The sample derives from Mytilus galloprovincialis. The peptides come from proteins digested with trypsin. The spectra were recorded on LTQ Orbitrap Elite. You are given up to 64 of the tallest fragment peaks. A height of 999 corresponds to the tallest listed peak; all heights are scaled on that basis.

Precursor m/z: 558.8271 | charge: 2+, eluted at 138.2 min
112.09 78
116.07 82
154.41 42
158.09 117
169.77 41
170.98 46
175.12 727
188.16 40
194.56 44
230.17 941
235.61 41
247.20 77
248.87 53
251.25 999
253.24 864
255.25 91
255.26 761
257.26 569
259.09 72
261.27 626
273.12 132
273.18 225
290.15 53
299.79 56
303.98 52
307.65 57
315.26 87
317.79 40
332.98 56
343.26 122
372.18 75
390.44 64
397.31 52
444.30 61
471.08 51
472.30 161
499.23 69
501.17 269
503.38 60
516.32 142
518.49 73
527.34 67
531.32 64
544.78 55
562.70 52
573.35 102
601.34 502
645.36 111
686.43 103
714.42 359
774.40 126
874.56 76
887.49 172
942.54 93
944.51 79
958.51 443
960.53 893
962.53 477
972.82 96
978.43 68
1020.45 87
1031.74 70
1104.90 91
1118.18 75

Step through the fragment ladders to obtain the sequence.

At charge 2+, a precursor m/z of 558.8271 gives a neutral mass of 1115.640 Da.

Take water plus a proton (19.018) as the start and read the y series from the C-terminus:
y1 175.12: +156.10 = R
y2 290.15: +115.03 = D
y4 516.32: +226.17 = possibly L/I + L/I
y5 645.36: +129.04 = E
y6 774.40: +129.04 = E
Delta mass, final y ion to intact peptide (MH+): 342.25 = L/I with the terminal +229.16

b series, read from the N-terminus, beginning at a proton (1.007):
b1 343.26: +342.25 = L/I with the terminal +229.16
b2 472.30: +129.04 = E
b3 601.34: +129.04 = E
b4 714.42: +113.08 = L/I
b6 942.54: +228.12 = a gap that may be D + L/I, or E + V (this step gives no order)
From the end of the b ladder to the whole peptide (MH+, less water): 156.10 = R

Across the two ladders, b 714.42 to the complement of y 290.15: 113.08 = L/I

Peptide matched to the spectrum: (tmt)-LEELLDR, computed mass 1115.639 Da. Telling L from I takes more than these masses.

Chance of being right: 98%
Assigned peaks:
ion	m/z
y1	175.12
y2	290.15
y4	516.32
y5	645.36
y6	774.40
b1	343.26
b2	472.30
b3	601.34
b4	714.42
b6	942.54
y1-NH3	158.09
y2-NH3	273.12
a1	315.26
a2	444.30
a3	573.35
a4	686.43
internal EEL	372.18
imm(R-NH3)	112.09
tag ion	230.17